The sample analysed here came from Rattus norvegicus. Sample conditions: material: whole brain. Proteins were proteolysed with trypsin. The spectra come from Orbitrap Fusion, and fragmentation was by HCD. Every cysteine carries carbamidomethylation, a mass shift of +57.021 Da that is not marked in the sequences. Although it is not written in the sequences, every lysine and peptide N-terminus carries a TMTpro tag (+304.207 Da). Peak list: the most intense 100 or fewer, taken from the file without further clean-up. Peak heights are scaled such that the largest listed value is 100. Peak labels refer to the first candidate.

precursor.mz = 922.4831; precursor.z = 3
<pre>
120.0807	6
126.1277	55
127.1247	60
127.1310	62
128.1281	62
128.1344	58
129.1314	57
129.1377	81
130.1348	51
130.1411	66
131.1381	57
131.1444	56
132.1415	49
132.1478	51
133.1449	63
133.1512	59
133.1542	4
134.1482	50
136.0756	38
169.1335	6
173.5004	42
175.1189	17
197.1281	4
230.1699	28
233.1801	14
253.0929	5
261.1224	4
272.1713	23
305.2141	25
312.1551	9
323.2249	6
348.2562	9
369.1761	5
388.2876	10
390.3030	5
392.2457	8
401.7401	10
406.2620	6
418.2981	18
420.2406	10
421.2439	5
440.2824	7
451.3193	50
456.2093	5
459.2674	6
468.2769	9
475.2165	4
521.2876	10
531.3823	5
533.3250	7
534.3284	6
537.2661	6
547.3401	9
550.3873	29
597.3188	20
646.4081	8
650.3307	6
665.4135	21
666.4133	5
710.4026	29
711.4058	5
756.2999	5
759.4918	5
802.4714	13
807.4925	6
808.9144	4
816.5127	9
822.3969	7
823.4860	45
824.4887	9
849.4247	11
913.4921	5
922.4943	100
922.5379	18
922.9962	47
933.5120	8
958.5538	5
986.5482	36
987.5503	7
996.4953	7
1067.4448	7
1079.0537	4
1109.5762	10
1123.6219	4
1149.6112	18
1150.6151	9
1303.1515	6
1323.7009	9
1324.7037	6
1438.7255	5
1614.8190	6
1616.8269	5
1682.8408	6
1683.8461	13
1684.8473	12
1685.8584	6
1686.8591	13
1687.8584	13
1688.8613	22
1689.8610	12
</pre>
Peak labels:
126.1277  reporter ion
127.1247  reporter ion
127.1310  reporter ion
128.1281  reporter ion
128.1344  reporter ion
129.1314  reporter ion
129.1377  reporter ion
130.1348  reporter ion
130.1411  reporter ion
131.1381  reporter ion
131.1444  reporter ion
132.1415  reporter ion
132.1478  reporter ion
133.1449  reporter ion
133.1512  reporter ion
133.1542  reporter ion
134.1482  reporter ion
136.0756  imm. Y
305.2141  tag ion
312.1551  internal PVD
369.1761  internal PVDG
401.7401  y4(2+)
440.2824  a1
451.3193  y1
456.2093  internal PVDGS
468.2769  b1
475.2165  internal YPVD
537.2661  internal LYYP
550.3873  y2
597.3188  b2
665.4135  y3
666.4133  y3 iso1
710.4026  b3
711.4058  b3 iso1
802.4714  y4
808.9144  y12(2+)
823.4860  b4
824.4887  b4 iso1
933.5120  y5
958.5538  a5
986.5482  b5
987.5503  b5 iso1
1149.6112  b6
1150.6151  b6 iso1
1616.8269  y12
Ranked matches: {"YELLYYPVDGSVEMHDVK": "confident"}
Mods: only the fixed ones
Calculated mass: 2764.4279 Da
Error: -0.2 ppm
Intensity explained: 68%
Bonds covered: 11 of 17
Protein: Nucleoside diphosphate kinase homolog 7 (Nme7, Q9QXL7)
Residues: 43-60
Protein's organism: Rattus norvegicus
Order not shown by the fragments: P7-E13